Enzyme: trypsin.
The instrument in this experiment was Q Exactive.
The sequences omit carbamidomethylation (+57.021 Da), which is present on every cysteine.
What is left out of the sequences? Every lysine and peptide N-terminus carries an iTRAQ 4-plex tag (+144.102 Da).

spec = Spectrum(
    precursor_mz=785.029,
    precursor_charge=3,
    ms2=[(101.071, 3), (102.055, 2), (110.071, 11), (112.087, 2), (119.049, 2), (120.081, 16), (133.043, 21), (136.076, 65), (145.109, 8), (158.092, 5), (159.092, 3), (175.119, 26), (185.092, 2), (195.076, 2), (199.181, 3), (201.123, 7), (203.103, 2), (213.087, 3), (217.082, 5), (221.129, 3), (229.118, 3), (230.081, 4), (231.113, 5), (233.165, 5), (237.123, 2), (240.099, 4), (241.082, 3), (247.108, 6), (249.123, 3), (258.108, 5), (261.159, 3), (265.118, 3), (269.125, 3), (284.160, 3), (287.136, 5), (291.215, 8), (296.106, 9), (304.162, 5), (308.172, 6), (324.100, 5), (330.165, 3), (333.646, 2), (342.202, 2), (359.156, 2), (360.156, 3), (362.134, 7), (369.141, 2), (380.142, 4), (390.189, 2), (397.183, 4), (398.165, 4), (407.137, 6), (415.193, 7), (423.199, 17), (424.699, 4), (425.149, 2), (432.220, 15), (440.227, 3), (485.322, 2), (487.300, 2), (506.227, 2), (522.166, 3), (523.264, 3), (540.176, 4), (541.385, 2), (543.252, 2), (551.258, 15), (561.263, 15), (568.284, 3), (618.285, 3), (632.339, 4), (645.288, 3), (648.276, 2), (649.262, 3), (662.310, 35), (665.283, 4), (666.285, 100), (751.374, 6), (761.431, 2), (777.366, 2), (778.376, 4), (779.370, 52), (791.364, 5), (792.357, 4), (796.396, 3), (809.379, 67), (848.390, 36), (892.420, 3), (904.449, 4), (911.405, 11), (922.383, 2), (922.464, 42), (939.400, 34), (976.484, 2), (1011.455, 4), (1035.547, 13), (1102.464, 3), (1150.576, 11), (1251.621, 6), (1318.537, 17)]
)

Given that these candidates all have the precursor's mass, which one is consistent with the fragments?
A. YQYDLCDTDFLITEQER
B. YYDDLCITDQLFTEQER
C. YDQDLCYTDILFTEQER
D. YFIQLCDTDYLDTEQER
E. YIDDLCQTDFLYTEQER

Answer: C
The number of matched b and y ions is 11 for A, 8 for B, 18 for C, 6 for D and 6 for E.

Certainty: 99%
Ion assignments:
  101.071 immonium Q
  102.055 immonium E
  112.087 immonium R-NH3
  120.081 immonium F
  133.043 immonium C(cam)
  136.076 immonium Y
  145.109 tag ion
  158.092 y1-NH3
  175.119 y1
  201.123 internal DL-CO
  217.082 internal TD
  221.129 internal FT-CO
  229.118 internal DL
  231.113 internal FT-H2O
  233.165 internal LF-CO
  237.123 internal YT-CO
  240.099 internal EQ-H2O
  247.108 internal YT-H2O
  249.123 internal FT
  258.108 internal EQ
  261.159 internal LF
  265.118 internal YT
  287.136 y2-NH3
  296.106 internal CY-CO
  304.162 y2
  308.172 b1
  324.100 internal CY
  330.165 internal TDI
  342.202 internal DIL
  359.156 internal TEQ
  362.134 internal YTD-H2O
  380.142 internal YTD
  407.137 internal CYT-H2O
  415.193 y3-NH3
  423.199 b2
  425.149 internal CYT
  432.220 y3
  506.227 internal FTEQ
  523.264 a3
  540.176 internal CYTD
  543.252 y4-H2O
  551.258 b3
  561.263 y4
  645.288 y5-NH3
  648.276 b4-H2O
  649.262 b4-NH3
  662.310 y5
  666.285 b4
  751.374 a5
  779.370 b5
  791.364 y6-H2O
  792.357 y6-NH3
  809.379 y6
  904.449 y7-H2O
  911.405 a6
  922.464 y7
  939.400 b6
  1035.547 y8
  1102.464 b7
  1150.576 y9
  1251.621 y10
  1318.537 b9